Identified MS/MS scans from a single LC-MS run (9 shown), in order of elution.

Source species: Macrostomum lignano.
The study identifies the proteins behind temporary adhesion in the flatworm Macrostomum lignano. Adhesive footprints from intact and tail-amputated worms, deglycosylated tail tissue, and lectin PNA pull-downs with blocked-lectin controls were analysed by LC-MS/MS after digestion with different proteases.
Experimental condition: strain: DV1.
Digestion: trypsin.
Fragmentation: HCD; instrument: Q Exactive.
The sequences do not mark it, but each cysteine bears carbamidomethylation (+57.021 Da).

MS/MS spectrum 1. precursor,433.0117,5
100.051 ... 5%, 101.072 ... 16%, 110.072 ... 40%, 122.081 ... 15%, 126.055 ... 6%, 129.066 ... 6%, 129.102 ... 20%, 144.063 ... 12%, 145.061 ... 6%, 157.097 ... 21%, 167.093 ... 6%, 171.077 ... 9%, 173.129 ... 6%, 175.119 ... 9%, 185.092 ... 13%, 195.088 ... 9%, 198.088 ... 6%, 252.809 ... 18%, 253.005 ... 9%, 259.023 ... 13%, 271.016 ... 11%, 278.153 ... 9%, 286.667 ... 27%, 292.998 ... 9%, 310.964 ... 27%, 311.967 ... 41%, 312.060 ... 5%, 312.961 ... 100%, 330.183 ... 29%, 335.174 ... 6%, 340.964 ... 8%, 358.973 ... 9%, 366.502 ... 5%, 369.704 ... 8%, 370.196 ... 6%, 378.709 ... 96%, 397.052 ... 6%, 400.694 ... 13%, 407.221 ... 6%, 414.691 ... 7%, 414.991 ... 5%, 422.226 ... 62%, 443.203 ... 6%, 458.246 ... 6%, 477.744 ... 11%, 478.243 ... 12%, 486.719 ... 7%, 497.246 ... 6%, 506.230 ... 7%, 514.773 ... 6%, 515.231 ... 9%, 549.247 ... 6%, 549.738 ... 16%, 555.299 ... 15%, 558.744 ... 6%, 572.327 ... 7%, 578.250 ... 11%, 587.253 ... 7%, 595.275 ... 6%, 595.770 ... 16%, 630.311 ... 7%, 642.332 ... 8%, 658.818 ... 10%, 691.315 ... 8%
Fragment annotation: 175.119 (y1 +R), 572.327 (y5), 286.667 (y5(2+)), 330.183 (y6(2+) +S), 378.709 (y7(2+) +P), 252.809 (y7(3+)), 422.226 (y8(2+) +S), 630.311 (y13(2+)), 658.818 (y14(2+) +G), 595.770 (b13(2+)), 458.246 (y4-17), 555.299 (y5-17), 278.153 (y5-17(2+)), 642.332 (y6-17), 369.704 (y7-18(2+)), 370.196 (y7-17(2+)), 477.744 (y9-17(2+)), 198.088 (b2-18), 691.315 (b7-17), 414.691 (b8-17(2+)), 443.203 (b9-17(2+)), 486.719 (b10-17(2+)), 515.231 (b11-17(2+)), 558.744 (b12-17(2+)), 587.253 (b13-17(2+)), 101.072 (a1), 145.061 (internal GS), 157.097 (internal SP-28), 167.093 (internal GH-28), 185.092 (internal SP), 195.088 (internal GH), 110.072 (imm. H), 478.243 (y9-17(2+) 13C)
Interpretation: QSLGHGQHGSGSGQSPSPSRGR
Estimated confidence: good, 90%
Modified residues: none
Order not fixed by the main ion series: Q1-H8, S10-G13, P18-G21

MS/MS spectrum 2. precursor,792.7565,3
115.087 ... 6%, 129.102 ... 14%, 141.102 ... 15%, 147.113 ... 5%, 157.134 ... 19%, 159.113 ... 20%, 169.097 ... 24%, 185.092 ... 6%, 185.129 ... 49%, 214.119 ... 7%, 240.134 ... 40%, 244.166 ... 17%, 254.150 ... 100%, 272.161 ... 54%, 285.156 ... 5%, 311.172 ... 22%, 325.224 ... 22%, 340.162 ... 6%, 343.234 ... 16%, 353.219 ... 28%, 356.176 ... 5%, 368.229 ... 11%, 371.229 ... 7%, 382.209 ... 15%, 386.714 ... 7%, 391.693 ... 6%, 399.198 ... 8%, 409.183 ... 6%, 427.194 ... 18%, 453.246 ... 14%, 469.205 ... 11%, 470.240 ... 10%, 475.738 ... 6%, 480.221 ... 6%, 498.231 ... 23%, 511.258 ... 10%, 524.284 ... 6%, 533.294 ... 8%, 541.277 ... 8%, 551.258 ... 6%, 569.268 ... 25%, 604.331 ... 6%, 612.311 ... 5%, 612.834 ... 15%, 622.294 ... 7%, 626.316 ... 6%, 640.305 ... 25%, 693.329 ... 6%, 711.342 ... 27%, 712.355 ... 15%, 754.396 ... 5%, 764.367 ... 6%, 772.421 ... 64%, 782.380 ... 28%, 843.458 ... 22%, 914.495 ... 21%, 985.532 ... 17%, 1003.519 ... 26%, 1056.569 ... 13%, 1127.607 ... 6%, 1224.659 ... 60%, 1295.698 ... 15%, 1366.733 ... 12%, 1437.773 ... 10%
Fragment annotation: 147.113 (y1 +K), 533.294 (y4 +KEE), 604.331 (y5 +A), 772.421 (y7 +PA), 386.714 (y7(2+)), 843.458 (y8 +A), 914.495 (y9 +A), 985.532 (y10 +A), 1056.569 (y11 +A), 1127.607 (y12 +A), 1224.659 (y13 +P), 612.834 (y13(2+)), 1295.698 (y14 +A), 1366.733 (y15 +A), 1437.773 (y16 +A), 1003.519 (y24(2+)), 185.129 (b2 +LA), 272.161 (b3 +S), 371.229 (b4 +V), 129.102 (y1-18), 254.150 (b3-18), 353.219 (b4-18), 157.134 (a2), 244.166 (a3), 343.234 (a4), 141.102 (internal AP-28), 169.097 (internal AP), 185.092 (internal PS), 214.119 (internal AAA), 240.134 (internal AAP), 285.156 (internal AAAA), 311.172 (internal AAAP), 368.229 (internal PAAK), 382.209 (internal PAAAA), 427.194 (internal PSGGGA), 453.246 (internal PAAAAA), 626.316 (internal PAAKEE)
Interpretation: LASVPSGGGAAAAAAPAAAAAPAAKEEK
Estimated confidence: firm, 99%
Modified residues: none
Order not fixed by the main ion series: L1-A2, P5-A12, P22-A23, K25-E27

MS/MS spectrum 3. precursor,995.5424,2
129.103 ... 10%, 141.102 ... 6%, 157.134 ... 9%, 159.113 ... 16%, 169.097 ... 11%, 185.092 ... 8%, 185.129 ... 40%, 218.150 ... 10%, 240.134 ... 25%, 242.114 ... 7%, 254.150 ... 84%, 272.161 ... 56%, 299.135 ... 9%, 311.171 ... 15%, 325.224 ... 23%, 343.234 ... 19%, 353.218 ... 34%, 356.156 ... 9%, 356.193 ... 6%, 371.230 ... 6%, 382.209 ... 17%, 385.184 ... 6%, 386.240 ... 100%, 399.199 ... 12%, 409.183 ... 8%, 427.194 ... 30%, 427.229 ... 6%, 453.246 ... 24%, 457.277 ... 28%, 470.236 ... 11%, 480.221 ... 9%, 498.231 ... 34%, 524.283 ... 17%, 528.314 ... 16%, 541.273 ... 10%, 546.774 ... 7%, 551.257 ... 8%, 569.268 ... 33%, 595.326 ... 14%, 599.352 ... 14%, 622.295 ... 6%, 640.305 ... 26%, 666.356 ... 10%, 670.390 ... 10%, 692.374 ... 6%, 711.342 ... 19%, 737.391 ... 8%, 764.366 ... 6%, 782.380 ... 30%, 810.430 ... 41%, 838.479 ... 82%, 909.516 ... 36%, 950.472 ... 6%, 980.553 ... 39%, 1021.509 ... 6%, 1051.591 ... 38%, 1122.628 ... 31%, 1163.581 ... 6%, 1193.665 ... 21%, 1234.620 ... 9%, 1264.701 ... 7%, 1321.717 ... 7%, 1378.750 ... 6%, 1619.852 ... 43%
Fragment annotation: 218.150 (y2 +AK), 386.240 (y4 +PA), 457.277 (y5 +A), 528.314 (y6 +A), 599.352 (y7 +A), 670.390 (y8 +A), 838.479 (y10 +PA), 909.516 (y11 +A), 980.553 (y12 +A), 1051.591 (y13 +A), 1122.628 (y14 +A), 1193.665 (y15 +A), 1264.701 (y16 +A), 1321.717 (y17 +G), 1378.750 (y18 +G), 1619.852 (y21 +PSG), 810.430 (y21(2+)), 185.129 (b2 +LA), 272.161 (b3 +S), 371.230 (b4 +V), 129.103 (y1-18), 254.150 (b3-18), 353.218 (b4-18), 157.134 (a2), 343.234 (a4), 141.102 (internal AP-28), 169.097 (internal AP), 185.092 (internal PS), 240.134 (internal AAP), 242.114 (internal PSG), 299.135 (internal PSGG), 311.171 (internal AAAP), 356.156 (internal PSGGG), 382.209 (internal PAAAA), 427.194 (internal PSGGGA), 453.246 (internal PAAAAA)
Interpretation: LASVPSGGGAAAAAAPAAAAAPAAK
Estimated confidence: firm, 99%
Modified residues: none
Order not fixed by the main ion series: L1-A2, P5-G7, P16-A17, P22-A23, A24-K25

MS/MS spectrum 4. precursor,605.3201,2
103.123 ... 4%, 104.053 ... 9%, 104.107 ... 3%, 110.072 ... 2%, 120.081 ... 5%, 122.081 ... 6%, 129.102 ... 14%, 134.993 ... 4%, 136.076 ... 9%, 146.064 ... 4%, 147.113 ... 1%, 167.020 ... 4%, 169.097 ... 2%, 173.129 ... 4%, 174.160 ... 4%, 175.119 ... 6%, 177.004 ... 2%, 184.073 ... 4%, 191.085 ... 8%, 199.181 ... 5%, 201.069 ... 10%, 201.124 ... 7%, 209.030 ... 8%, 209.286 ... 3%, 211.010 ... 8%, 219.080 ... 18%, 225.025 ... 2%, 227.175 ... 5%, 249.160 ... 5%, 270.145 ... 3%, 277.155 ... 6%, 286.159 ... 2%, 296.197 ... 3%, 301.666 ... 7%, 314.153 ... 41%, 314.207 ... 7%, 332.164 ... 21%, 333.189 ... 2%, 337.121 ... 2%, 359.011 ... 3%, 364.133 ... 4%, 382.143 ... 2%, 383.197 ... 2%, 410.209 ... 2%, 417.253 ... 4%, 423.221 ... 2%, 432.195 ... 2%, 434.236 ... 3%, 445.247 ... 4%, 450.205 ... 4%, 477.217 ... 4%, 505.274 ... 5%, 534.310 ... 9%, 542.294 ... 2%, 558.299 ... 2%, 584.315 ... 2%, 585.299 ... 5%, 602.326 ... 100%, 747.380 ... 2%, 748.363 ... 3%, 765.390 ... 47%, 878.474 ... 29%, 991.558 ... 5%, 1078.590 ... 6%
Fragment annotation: 175.119 (y1 +R), 333.189 (y3 +TG), 434.236 (y4 +T), 505.274 (y5 +A), 602.326 (y6 +P), 301.666 (y6(2+)), 765.390 (y7 +Y), 383.197 (y7(2+)), 878.474 (y8 +L), 991.558 (y9 +I), 1078.590 (y10 +S), 219.080 (b2 +MS), 332.164 (b3 +I), 445.247 (b4 +L), 584.315 (y6-18), 585.299 (y6-17), 747.380 (y7-18), 748.363 (y7-17), 201.069 (b2-18), 314.153 (b3-18), 191.085 (a2), 417.253 (a4), 169.097 (internal PA), 173.129 (internal SI-28), 199.181 (internal IL-28), 201.124 (internal SI), 227.175 (internal IL), 249.160 (internal LY-28), 270.145 (internal PAT), 277.155 (internal LY), 296.197 (internal SIL-18), 314.207 (internal SIL), 104.053 (imm. M), 136.076 (imm. Y)
Interpretation: MSILYPATTGR
Estimated confidence: firm, 99%
Modified residues: none
Order not fixed by the main ion series: T9-G10

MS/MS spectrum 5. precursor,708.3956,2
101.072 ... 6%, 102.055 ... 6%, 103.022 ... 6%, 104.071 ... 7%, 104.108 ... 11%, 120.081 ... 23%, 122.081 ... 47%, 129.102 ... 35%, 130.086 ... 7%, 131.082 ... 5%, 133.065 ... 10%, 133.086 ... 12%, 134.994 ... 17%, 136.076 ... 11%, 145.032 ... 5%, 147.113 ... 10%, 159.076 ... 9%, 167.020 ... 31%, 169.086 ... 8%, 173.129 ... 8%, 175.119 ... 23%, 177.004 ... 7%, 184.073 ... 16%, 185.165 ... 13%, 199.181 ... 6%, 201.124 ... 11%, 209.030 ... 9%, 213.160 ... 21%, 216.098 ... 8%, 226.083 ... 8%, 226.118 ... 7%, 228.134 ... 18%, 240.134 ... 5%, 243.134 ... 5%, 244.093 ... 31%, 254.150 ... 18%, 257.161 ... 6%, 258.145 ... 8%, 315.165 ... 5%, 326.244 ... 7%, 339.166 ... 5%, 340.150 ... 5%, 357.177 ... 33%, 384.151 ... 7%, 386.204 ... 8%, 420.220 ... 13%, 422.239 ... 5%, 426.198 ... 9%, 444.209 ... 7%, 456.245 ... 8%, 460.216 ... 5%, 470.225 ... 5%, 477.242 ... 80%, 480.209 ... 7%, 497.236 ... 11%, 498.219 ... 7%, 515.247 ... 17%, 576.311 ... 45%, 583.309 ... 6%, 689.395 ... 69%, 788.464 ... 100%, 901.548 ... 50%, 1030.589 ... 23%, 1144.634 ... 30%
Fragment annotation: 175.119 (y1 +R), 420.220 (y4 +GST), 477.242 (y5 +G), 576.311 (y6 +V), 689.395 (y7 +L), 788.464 (y8 +V), 901.548 (y9 +I), 1030.589 (y10 +E), 1144.634 (y11 +N), 159.076 (b2 +AS), 386.204 (b4 +IN), 515.247 (b5 +E), 460.216 (y5-17), 254.150 (b3-18), 497.236 (b5-18), 498.219 (b5-17), 131.082 (a2), 173.129 (internal SI-28), 185.165 (internal IV-28), 201.124 (internal SI), 213.160 (internal IV), 216.098 (internal NE-28), 226.083 (internal NE-18), 228.134 (internal IN), 243.134 (internal EI), 244.093 (internal NE), 315.165 (internal SIN), 326.244 (internal IVL), 339.166 (internal INE-18), 357.177 (internal INE), 444.209 (internal SINE), 456.245 (internal NEIV), 102.055 (imm. E)
Interpretation: ASINEIVLVGGSTR
Estimated confidence: firm, 99%
Modified residues: none
Order not fixed by the main ion series: A1-S2, G11-T13

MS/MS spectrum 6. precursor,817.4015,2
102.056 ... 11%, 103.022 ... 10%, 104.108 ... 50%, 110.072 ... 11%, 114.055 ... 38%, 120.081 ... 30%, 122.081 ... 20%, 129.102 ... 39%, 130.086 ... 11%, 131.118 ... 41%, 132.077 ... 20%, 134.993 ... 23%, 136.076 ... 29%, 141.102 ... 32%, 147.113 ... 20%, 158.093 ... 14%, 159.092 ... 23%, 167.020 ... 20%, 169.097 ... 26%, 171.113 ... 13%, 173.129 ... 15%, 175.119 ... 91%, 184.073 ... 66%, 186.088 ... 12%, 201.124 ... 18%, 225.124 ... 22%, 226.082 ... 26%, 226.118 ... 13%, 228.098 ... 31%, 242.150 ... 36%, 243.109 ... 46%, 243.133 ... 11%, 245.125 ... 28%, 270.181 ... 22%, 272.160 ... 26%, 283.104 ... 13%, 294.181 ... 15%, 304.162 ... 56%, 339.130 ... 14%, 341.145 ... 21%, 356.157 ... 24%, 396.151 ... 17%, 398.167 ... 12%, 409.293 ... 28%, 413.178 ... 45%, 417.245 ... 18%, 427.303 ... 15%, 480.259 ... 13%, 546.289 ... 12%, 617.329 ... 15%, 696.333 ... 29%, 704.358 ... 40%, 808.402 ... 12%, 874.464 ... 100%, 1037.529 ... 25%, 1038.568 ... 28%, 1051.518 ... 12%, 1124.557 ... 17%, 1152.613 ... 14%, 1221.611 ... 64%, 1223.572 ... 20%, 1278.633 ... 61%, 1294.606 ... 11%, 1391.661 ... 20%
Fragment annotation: 175.119 (y1 +R), 304.162 (y2 +E), 417.245 (y3 +L), 546.289 (y4 +E), 617.329 (y5 +A), 704.358 (y6 +S), 874.464 (y8 +GL), 1037.529 (y9 +Y), 1124.557 (y10 +S), 1221.611 (y11 +P), 1278.633 (y12 +G), 114.055 (b1 +[Acetyl]-A), 228.098 (b2 +N), 356.157 (b3 +Q), 413.178 (b4 +G), 158.093 (y1-17), 339.130 (b3-17), 396.151 (b4-17), 171.113 (internal GL), 173.129 (internal LS-28), 186.088 (internal QG), 201.124 (internal LS), 225.124 (internal EL-18), 243.109 (internal NQ), 243.133 (internal EL), 272.160 (internal LSA), 102.056 (imm. E), 136.076 (imm. Y)
Interpretation: [Acetyl]-ANQGPSYGLSAELER
Estimated confidence: good, 90%
Modified residues: acetylation on the N-terminus
Order not fixed by the main ion series: G8-L9

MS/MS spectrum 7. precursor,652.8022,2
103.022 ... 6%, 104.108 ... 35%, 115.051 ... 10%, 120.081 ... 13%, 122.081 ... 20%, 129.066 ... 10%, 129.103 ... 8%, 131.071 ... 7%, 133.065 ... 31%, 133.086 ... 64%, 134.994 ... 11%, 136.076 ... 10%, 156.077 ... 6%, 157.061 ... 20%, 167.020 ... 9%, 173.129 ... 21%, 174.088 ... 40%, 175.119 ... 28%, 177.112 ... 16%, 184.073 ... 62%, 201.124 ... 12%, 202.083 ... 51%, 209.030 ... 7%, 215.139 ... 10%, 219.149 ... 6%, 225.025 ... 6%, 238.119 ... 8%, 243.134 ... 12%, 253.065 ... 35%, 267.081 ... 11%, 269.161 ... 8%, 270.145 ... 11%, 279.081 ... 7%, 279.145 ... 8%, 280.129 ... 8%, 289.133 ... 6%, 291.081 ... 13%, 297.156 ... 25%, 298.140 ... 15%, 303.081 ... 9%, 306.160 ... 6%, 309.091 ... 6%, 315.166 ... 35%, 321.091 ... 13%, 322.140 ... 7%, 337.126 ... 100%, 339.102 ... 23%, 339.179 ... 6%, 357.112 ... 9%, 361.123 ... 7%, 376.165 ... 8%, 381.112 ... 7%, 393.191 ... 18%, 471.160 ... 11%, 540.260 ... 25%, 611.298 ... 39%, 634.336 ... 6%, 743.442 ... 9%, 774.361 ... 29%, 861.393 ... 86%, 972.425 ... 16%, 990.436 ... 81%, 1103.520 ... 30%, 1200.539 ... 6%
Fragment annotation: 175.119 (y1 +R), 306.160 (y2 +M), 393.191 (y3 +S), 540.260 (y4 +F), 611.298 (y5 +A), 774.361 (y6 +Y), 861.393 (y7 +S), 990.436 (y8 +E), 1103.520 (y9 +L), 202.083 (b2 +NS), 315.166 (b3 +L), 289.133 (y2-17), 376.165 (y3-17), 972.425 (y8-18), 184.073 (b2-18), 297.156 (b3-18), 298.140 (b3-17), 174.088 (a2), 173.129 (internal SL-28), 201.124 (internal SL), 215.139 (internal LE-28), 243.134 (internal LE), 322.140 (internal SYA), 120.081 (imm. F), 136.076 (imm. Y)
Interpretation: NSLESYAFSMR
Estimated confidence: firm, 99%
Modified residues: none
Order not fixed by the main ion series: N1-S2

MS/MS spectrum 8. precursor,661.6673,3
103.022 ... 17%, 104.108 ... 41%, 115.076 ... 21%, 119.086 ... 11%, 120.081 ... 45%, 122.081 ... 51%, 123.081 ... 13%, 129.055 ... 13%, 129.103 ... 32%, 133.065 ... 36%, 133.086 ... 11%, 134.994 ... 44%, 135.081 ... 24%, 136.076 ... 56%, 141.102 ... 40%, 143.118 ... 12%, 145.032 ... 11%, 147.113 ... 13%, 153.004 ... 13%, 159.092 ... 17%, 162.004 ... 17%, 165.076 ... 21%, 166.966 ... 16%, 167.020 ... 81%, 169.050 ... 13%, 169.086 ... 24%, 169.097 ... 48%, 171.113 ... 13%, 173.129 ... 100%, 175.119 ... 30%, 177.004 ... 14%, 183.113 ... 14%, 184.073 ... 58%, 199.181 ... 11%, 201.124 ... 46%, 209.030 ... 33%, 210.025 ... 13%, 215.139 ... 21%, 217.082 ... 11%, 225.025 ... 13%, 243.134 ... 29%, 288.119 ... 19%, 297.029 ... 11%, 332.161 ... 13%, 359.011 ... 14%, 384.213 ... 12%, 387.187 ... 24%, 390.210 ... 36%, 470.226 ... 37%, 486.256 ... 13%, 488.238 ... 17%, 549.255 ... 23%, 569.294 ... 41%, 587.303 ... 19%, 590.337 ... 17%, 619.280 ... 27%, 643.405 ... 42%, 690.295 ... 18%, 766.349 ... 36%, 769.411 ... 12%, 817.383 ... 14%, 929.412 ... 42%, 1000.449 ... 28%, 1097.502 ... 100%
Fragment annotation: 175.119 (y1 +R), 390.210 (y3 +SQ), 619.280 (y5 +ND), 766.349 (y6 +F), 929.412 (y7 +Y), 1000.449 (y8 +A), 1097.502 (y9 +P), 549.255 (y9(2+)), 201.124 (b2 +TV), 488.238 (b5 +TDA), 587.303 (b6 +V), 183.113 (b2-18), 470.226 (b5-18), 569.294 (b6-18), 769.411 (b8-18), 173.129 (a2), 141.102 (internal PA-28), 143.118 (internal AV-28), 169.097 (internal PA), 171.113 (internal AV), 217.082 (internal TD), 288.119 (internal TDA), 332.161 (internal PAY), 387.187 (internal VTDA), 120.081 (imm. F), 136.076 (imm. Y)
Interpretation: TVTDAVVTVPAYFNDSQR
Estimated confidence: firm, 99%
Modified residues: none
Order not fixed by the main ion series: T1-V2, T3-A5, V7-V9, N14-D15, S16-Q17

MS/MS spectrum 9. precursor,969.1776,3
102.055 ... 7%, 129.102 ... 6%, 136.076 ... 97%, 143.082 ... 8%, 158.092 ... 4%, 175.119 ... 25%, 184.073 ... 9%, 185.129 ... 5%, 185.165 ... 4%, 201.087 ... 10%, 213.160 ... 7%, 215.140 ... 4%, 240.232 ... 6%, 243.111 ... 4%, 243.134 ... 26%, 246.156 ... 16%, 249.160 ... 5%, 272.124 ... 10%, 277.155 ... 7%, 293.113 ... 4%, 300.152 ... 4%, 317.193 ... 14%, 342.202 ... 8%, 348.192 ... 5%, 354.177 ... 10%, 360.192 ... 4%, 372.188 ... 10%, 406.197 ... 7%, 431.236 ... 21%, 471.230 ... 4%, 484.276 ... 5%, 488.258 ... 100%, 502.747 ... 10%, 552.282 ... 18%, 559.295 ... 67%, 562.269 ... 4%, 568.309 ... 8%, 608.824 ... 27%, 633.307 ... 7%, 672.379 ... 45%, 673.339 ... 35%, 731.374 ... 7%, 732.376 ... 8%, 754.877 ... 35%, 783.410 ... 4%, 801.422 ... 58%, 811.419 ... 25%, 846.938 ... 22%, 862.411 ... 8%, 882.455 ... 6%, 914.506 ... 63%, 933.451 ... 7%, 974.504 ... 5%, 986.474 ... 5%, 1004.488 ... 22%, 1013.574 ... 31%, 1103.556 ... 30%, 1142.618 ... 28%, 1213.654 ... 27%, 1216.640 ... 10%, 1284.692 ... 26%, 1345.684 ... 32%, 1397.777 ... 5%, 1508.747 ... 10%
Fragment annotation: 175.119 (y1 +R), 246.156 (y2 +A), 317.193 (y3 +A), 431.236 (y4 +N), 488.258 (y5 +G), 559.295 (y6 +A), 672.379 (y7 +L), 801.422 (y8 +E), 914.506 (y9 +L), 1013.574 (y10 +V), 1142.618 (y11 +E), 1213.654 (y12 +A), 1284.692 (y13 +A), 1397.777 (y14 +L), 372.188 (b5), 568.309 (b7 +PV), 731.374 (b8 +Y), 862.411 (b9 +M), 933.451 (b10 +A), 1004.488 (b11 +A), 1103.556 (b12 +V), 1216.640 (b13 +L), 1345.684 (b14 +E), 1508.747 (b15 +Y), 158.092 (y1-17), 471.230 (y5-17), 783.410 (y8-18), 354.177 (b5-18), 986.474 (b11-18), 129.102 (a2), 143.082 (internal AA), 185.129 (internal LA), 185.165 (internal VL-28), 201.087 (internal AE), 213.160 (internal VL), 215.140 (internal LE-28), 243.111 (internal AGN), 243.134 (internal LE), 249.160 (internal YL-28), 272.124 (internal AAE), 277.155 (internal YL), 293.113 (internal EY), 342.202 (internal VLE), 348.192 (internal YLA), 360.192 (internal PVY), 406.197 (internal LEY), 562.269 (internal PVYMA), 633.307 (internal PVYMAA), 102.055 (imm. E), 136.076 (imm. Y)
Interpretation: VGAGSPVYMAAVLEYLAAEVLELAGNAAR
Estimated confidence: firm, 99%
Modified residues: none
Order not fixed by the main ion series: V1-S5, P6-V7